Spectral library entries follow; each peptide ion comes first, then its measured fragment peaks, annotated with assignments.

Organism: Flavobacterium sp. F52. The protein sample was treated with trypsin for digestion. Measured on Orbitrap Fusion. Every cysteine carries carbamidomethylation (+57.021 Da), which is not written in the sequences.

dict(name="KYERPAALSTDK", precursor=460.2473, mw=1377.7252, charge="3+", peak_list={247.147: 38, 252.110: 84, 280.645: (29, "b4-NH3 2+"), 347.202: 38, 349.208: 33, 350.205: 29, 357.190: 29, 364.689: (37, "b6-NH3 2+"), 365.203: 35, 372.698: 28, 397.148: 35, 400.210: (41, "b7-NH3 2+"), 401.717: (48, "y8 2+"), 402.693: 63, 407.685: 44, 432.196: 32, 433.680: 49, 438.171: 28, 442.690: 92, 442.749: 47, 449.213: (46, "YER internal"), 450.218: (172, "y4"), 450.248: 36, 451.174: 31, 451.200: 66, 451.267: 64, 452.233: 30, 454.571: (359, "prec-NH3 3+"), 454.904: (365, "prec-NH3 3+ isotope"), 456.750: (35, "b8-NH3 2+"), 465.267: (96, "b8 2+"), 466.263: 32, 466.696: 35, 471.253: (35, "y9-NH3 2+"), 480.266: 33, 484.262: 45, 491.262: 61, 499.771: (35, "b9-H2O 2+"), 500.270: (80, "b9-NH3 2+"), 502.230: 30, 508.781: (35, "b9 2+"), 512.785: 33, 517.748: 53, 525.278: 29, 526.275: 34, 531.269: 41, 532.776: 30, 535.283: (39, "y10-H2O 2+"), 536.795: 58, 538.254: 106, 543.266: 59, 544.287: (351, "y10 2+"), 550.791: (48, "b10-NH3 2+"), 564.293: 38, 577.306: (47, "b4"), 583.272: 31, 603.285: 113, 607.809: (35, "b11-H2O 2+"), 608.301: (98, "b11-NH3 2+"), 616.814: (154, "b11 2+"), 624.282: 29, 625.819: (1000, "y11 2+"), 630.815: 69, 631.305: 55, 633.352: 55, 634.340: (109, "y6"), 640.317: 33, 649.308: 52, 650.297: 56, 660.347: 47, 666.317: 159, 667.321: 289, 669.301: 28, 674.319: 62, 677.305: 62, 685.369: 33, 688.341: (104, "y7-NH3"), 702.426: 38, 712.349: 43, 716.351: 28, 728.369: (36, "b6-NH3"), 728.383: 58, 728.404: 33, 748.377: 120, 773.411: 29, 788.367: 29, 799.407: (115, "b7-NH3"), 801.427: 120, 804.347: 34, 805.400: 420, 816.427: (70, "b7"), 860.456: 32, 870.447: 37, 888.455: 44, 929.517: (31, "b8"), 941.467: 33, 961.498: 29, 1104.525: 68, 1105.549: 45, 1106.522: 28})
Confidence in the match: 0.99

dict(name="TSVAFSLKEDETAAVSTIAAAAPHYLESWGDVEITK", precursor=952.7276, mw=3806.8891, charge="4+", peak_list={235.121: (79, "PH internal"), 257.163: 63, 358.170: 60, 359.195: (109, "b4"), 368.159: 90, 399.205: 70, 426.234: 81, 428.256: 68, 488.252: (71, "b5-H2O"), 541.299: 96, 575.275: (110, "b6-H2O"), 587.296: 64, 589.356: (117, "y5"), 596.281: 69, 604.261: 103, 604.292: (84, "b11 2+"), 618.258: 72, 621.317: 84, 623.297: 74, 631.819: 138, 640.823: 119, 645.809: (403, "b12-H2O 2+"), 646.336: 82, 654.818: (278, "b12 2+"), 655.813: 100, 656.340: 64, 667.341: 119, 672.325: 142, 672.817: 94, 674.341: 61, 676.333: 126, 681.332: (807, "b13-H2O 2+"), 685.300: 85, 685.392: 71, 688.359: (68, "b7-H2O"), 690.334: (659, "b13 2+"), 691.022: (65, "y19 3+"), 703.341: 62, 707.845: 62, 715.838: 62, 716.360: 61, 716.849: (275, "b14-H2O 2+"), 725.855: (884, "b14 2+"), 726.354: (907, "b14 2+ isotope"), 727.329: 74, 732.355: 62, 746.346: 99, 753.381: 101, 761.399: (149, "y7"), 767.414: 85, 775.389: (659, "b15 2+"), 789.380: 62, 803.368: 103, 809.898: (296, "b16-H2O 2+"), 818.899: (92, "b16 2+"), 819.403: 210, 837.414: (353, "y14 2+"), 851.929: 146, 852.419: 132, 856.407: 62, 860.927: (288, "b17-NH3 2+"), 867.917: 84, 872.925: (339, "y15 2+"), 908.448: (242, "y16 2+"), 911.458: 122, 916.967: (165, "b18-H2O 2+"), 943.965: (708, "y17 2+"), 945.225: 60, 947.458: 78, 954.473: (966, "b28 3+"), 954.926: 279, 954.945: 446, 954.989: 772, 955.005: 869, 961.486: (61, "b19 2+"), 979.482: (713, "y18 2+"), 979.984: (1000, "y18 2+ isotope"), 1021.497: 64, 1029.426: 61, 1034.515: (100, "y9"), 1036.025: (188, "y19 2+"), 1036.531: (331, "y19 2+ isotope"), 1049.032: 69, 1086.552: (240, "y20 2+"), 1087.052: (414, "y20 2+ isotope"), 1088.071: 62, 1093.522: 62, 1112.054: 101, 1112.554: 184, 1122.065: 142, 1130.071: (589, "y21 2+"), 1164.531: 67, 1174.596: 102, 1179.602: (136, "y22 2+"), 1207.261: (68, "y34 3+"), 1207.615: 121, 1208.284: 82, 1216.122: 203, 1233.134: 59, 1379.687: (71, "b13")})
Confidence in the match: 0.99